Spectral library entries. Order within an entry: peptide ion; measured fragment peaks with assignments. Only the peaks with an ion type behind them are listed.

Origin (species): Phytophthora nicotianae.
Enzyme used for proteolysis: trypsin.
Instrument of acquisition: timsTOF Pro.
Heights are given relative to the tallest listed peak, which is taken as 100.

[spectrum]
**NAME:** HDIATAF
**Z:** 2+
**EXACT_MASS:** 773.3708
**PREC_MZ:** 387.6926
#m/e,Intensity,ion
253.093,15.0,b2
338.186,3.0,a3
348.171,12.3,b3-H2O
366.179,26.3,b3
419.207,3.1,b4-H2O
437.215,28.3,b4
520.251,100.0,b5-H2O
538.263,40.0,b5
581.304,21.5,a6
591.292,56.4,b6-H2O
609.302,48.4,b6
Confidence: 95%

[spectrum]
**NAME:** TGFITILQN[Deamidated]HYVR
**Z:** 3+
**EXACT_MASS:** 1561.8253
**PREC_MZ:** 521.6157
#m/e,Intensity,ion
306.145,6.2,b3
328.224,3.9,internal-ITI
419.231,5.7,b4
437.255,13.2,y3
456.286,3.2,internal-TILQ
502.273,4.8,b5-H2O
574.312,29.0,y4
689.339,66.6,y5
702.890,5.4,y11^2+
800.377,11.6,y6-NH3
817.397,70.5,y6
913.456,3.4,y7-NH3
930.483,100.0,y7
1043.584,37.7,y8
1126.617,7.4,y9-H2O
1144.608,70.0,y9
1239.669,4.6,y10-H2O
1257.692,30.9,y10
1386.759,4.3,y11-H2O
1461.785,5.7,y12
1562.836,3.6,p
Confidence: 98%

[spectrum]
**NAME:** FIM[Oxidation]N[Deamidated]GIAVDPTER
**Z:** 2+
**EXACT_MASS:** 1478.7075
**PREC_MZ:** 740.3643
#m/e,Intensity,ion
502.264,16.8,y4
580.244,2.3,b5
617.293,7.7,y5
693.327,6.5,b6
716.359,6.9,y6
764.368,4.9,b7
787.398,19.5,y7
900.490,3.7,y8
978.469,5.0,b9
1072.532,19.5,y10
1219.570,36.9,y11
1332.651,8.9,y12
1479.725,100.0,p
Confidence: 95%

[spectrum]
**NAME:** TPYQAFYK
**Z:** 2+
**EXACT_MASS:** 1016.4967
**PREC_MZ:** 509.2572
#m/e,Intensity,ion
310.177,4.8,y2
344.164,2.1,b3-H2O
347.172,3.1,internal-QAF
457.249,10.0,y3
460.222,4.5,internal-PYQA
490.231,3.0,b4
528.284,23.6,y4
561.269,5.8,b5
607.292,7.5,internal-PYQAF
639.318,17.6,y5-NH3
656.343,36.8,y5
680.345,5.5,a6
690.331,4.4,b6-H2O
708.340,7.4,b6
770.359,3.4,internal-PYQAFY
802.388,2.8,y6-NH3
819.408,73.8,y6
916.462,100.0,y7
1017.510,30.2,p
Confidence: 99%